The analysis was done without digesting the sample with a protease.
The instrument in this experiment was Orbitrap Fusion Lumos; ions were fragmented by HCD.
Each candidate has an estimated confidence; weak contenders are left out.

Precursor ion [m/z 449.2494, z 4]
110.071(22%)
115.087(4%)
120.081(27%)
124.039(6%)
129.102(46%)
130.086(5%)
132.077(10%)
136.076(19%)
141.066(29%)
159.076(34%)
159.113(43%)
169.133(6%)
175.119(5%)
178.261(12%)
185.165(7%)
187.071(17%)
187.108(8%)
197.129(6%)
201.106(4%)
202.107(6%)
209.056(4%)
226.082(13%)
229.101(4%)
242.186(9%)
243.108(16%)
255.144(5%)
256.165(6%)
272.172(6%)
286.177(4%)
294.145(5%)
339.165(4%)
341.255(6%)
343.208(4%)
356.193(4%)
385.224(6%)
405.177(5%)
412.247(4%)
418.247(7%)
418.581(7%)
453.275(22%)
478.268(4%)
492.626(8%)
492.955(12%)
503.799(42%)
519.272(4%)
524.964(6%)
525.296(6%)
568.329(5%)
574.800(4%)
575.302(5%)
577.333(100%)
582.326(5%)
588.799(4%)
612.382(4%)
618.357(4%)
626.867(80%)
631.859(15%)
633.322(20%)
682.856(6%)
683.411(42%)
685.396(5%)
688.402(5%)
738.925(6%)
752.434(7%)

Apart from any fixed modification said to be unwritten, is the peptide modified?
No, none.

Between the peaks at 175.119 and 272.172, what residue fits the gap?
The two peaks differ by 97.053; this matches proline (P), residue mass 97.053.

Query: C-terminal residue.
Arginine, R.

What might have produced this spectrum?
GENQIVFTHRINIPR (confident)

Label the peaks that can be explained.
{"y9 2+": 577.333, "y10 2+": 626.867, "y8 2+": 503.799, "y11 2+": 683.411, "a2": 159.076, "imm. F": 120.081, "y7 2+": 453.275, "imm. H": 110.071, "b2": 187.071, "internal-NQ": 243.108, "y10 3+ 13C": 418.581, "y10 3+": 418.247, "y9 3+": 385.224, "y12-NH3 2+": 738.925, "y2": 272.172, "y1": 175.119, "y2-NH3": 255.144, "y9-H2O 2+": 568.329, "internal-NQI": 356.193, "y10-NH3 2+": 618.357, "y5": 612.382}

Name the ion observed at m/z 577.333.
The peak at m/z 577.333 comes from y9 2+, that is, the last 9 residues (FTHRINIPR), charge 2+.